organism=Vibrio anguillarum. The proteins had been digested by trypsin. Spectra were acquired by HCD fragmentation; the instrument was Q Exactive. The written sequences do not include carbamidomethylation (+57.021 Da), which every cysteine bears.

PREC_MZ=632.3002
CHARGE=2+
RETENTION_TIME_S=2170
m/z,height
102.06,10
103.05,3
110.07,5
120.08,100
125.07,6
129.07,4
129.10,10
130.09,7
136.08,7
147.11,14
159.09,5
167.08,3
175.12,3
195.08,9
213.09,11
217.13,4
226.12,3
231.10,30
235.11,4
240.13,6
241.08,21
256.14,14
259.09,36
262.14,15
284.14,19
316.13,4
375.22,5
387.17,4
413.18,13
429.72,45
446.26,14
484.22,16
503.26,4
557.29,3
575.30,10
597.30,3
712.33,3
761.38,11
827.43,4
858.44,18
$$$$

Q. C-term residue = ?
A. That is lysine (K).

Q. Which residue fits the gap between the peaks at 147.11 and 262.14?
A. Observed 115.03, residue mass 115.03, matched to aspartate (D).

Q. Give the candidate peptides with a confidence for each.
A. EEFPWEAIDK - very strong, 99%

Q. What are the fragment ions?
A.
ion	m/z
a1+	102.06
immonium F	120.08
y1-H2O+	129.10
y1-NH3+	130.09
y1+	147.11
immonium W	159.09
a2+	231.10
b2-H2O+	241.08
PW-CO internal	256.14
b2+	259.09
y2+	262.14
PW internal	284.14
WE internal	316.13
y3+	375.22
WEA internal	387.17
PWE internal	413.18
y7++	429.72
y4+	446.26
PWEA internal	484.22
y8++	503.26
y5-H2O+	557.29
y5+	575.30
PWEAI internal	597.30
PWEAID internal	712.33
y6+	761.38
y7+	858.44

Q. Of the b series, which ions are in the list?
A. b2.